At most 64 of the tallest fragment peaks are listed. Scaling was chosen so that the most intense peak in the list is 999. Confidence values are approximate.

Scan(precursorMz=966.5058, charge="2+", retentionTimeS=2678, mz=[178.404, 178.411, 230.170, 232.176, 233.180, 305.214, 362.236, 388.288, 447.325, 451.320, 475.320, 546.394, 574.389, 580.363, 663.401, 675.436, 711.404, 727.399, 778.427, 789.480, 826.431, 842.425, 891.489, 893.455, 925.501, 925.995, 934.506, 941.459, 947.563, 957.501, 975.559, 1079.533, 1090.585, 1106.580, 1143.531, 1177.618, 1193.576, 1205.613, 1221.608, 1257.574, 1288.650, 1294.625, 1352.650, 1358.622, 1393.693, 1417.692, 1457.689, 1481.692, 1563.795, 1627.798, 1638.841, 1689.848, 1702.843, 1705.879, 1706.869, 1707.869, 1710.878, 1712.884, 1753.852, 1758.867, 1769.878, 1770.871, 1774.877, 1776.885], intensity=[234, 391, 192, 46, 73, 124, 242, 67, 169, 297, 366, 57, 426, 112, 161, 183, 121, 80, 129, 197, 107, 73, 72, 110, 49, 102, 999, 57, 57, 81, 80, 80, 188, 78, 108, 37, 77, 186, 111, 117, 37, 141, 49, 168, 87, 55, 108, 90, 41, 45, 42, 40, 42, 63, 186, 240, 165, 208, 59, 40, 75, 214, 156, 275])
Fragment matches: 451.320 is y1 | 580.363 is y2 | 727.399 is y3 | 842.425 is y4 | 1143.531 is y6 | 1257.574 is y7 | 1358.622 is y8 | 1457.689 is y9 | 362.236 is b1 | 475.320 is b2 | 574.389 is b3 | 675.436 is b4 | 789.480 is b5 | 975.559 is b6 | 1090.585 is b7 | 1205.613 is b8 | 1352.650 is b9 | 1481.692 is b10 | 663.401 is y3-CH4SO | 778.427 is y4-CH4SO | 893.455 is y5-CH4SO | 1079.533 is y6-CH4SO | 1193.576 is y7-CH4SO | 1294.625 is y8-CH4SO | 1393.693 is y9-CH4SO | 1288.650 is b9-CH4SO | 1417.692 is b10-CH4SO | 447.325 is a2 | 546.394 is a3 | 947.563 is a6 | 1177.618 is a8 | 934.506 is precursor-CH4SO++ | 957.501 is precursor-H2O++ | 305.214 is whole tag
Top hit: [TMTpro]-GIVTNWDDM[Oxidation]EK[TMTpro]
Est. probability: 80%
Alternative assignments: [TMTpro]-GIVTNW[Oxidation]DDMEK[TMTpro] (20%)
The doubt is over which residue is modified.
Measured neutral mass: 1930.997 Da

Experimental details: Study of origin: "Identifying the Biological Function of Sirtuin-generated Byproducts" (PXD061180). Organism of origin: Homo sapiens. Recorded for this sample: strain: HCT116; material: cell lysate; extract: soluble fraction after 48-58 °C heat gradient; multiplexed treatments: water control, O-acetyl-ADP-ribose, ADP-ribose, nicotinamide, NAD, AMP (1 mM each). Proteins were digested with trypsin. MS2 spectra: HCD, acquired on Orbitrap Fusion Lumos.